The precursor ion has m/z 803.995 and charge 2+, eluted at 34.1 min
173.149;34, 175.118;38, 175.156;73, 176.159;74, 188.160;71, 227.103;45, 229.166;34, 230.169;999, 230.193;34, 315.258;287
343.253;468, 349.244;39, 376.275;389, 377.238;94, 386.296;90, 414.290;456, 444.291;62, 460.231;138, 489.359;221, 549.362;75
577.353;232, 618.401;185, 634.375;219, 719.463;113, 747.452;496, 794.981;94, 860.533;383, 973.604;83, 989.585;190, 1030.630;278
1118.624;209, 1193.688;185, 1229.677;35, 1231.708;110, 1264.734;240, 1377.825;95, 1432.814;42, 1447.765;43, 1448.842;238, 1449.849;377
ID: (+229.16)-LAYGLLEELK(+229.16) (0.99)
Modified residues: a TMT 6/10/11-plex tag on the N-terminus and a TMT 6/10/11-plex tag on K10
Monoisotopic mass: 1605.9747 Da
Matched intensity: 74%
Protein match: GCN1 activator of EIF2AK4 (GCN1, A0A8V0ZCN4)
Protein positions: 600-609
Precursor neutral mass: 1605.975 Da
Annotation:
ion	m/z
tag ion	230.17
a1+	315.26
b1+	343.25
y1+	376.28
a2+	386.30
b2+	414.29
y2+	489.36
a3+	549.36
b3+	577.35
y3+	618.40
b4+	634.38
a5+	719.46
b5+	747.45
precursor-H2O++	794.98
y6+	973.60
b7+	989.59
y7+	1030.63
b8+	1118.62
y8+	1193.69
b9+	1231.71
y9+	1264.73

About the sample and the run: The specimen is from Gallus gallus. The sample: strain: specific-pathogen-free chicken; material: bursa of Fabricius; fraction: 5. The peptides result from digestion with trypsin. Tandem mass spectra were obtained on Q Exactive Plus by means of HCD fragmentation.